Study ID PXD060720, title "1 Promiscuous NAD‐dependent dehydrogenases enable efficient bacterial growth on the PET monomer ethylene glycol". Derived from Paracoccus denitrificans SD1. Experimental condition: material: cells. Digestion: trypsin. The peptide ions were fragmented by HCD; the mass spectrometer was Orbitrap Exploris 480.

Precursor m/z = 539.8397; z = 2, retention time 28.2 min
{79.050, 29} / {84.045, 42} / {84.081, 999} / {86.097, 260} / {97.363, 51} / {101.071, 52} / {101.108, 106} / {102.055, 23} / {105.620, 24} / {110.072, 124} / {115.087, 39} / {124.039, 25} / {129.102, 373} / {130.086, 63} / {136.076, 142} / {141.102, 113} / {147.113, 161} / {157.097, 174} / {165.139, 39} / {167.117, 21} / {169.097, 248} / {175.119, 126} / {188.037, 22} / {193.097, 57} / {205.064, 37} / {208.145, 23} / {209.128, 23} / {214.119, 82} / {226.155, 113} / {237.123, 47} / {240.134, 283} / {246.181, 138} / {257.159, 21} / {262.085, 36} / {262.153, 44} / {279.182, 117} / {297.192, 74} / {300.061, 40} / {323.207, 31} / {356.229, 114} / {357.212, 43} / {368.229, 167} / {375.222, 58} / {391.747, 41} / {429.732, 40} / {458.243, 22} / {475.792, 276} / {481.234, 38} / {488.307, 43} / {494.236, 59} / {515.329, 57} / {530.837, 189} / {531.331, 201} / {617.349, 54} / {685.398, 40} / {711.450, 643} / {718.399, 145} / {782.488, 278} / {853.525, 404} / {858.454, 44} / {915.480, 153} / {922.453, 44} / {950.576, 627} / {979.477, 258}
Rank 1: KPAAPVLQVR (0.99)
Modifications: none
Theoretical neutral mass: 1077.6659 Da
Protein match: Nucleoside ABC transporter ATP-binding protein (Pden_1763, A1B2W6)
Annotated peaks: y1 = 175.12, y4 = 515.33, y6 = 711.45, y6^2+ = 356.23, y7 = 782.49, y7^2+ = 391.75, y8 = 853.53, y9 = 950.58, y9^2+ = 475.79, b2 = 226.16, b3 = 297.19, b4 = 368.23, y2-NH3 = 257.16, b2-H2O = 208.15, b2-NH3 = 209.13, b3-H2O = 279.18, a1 = 101.11, precursor-H2O^2+ = 530.84, precursor-NH3^2+ = 531.33, int PA-CO = 141.10, int PA = 169.10, int PAA = 240.13, immonium Q-NH3 = 84.05, immonium K-NH3 = 84.08, immonium L/I = 86.10, immonium Q = 101.07
Further peaks fit a co-eluting peptide: VGGM(ox)TEIEVK (2+), giving y1 = 147.11, b2 = 157.10, b3 = 214.12, y2 = 246.18, y3 = 375.22, y4 = 488.31, y5 = 617.35, y6 = 718.40, y8 = 922.45, y9 = 979.48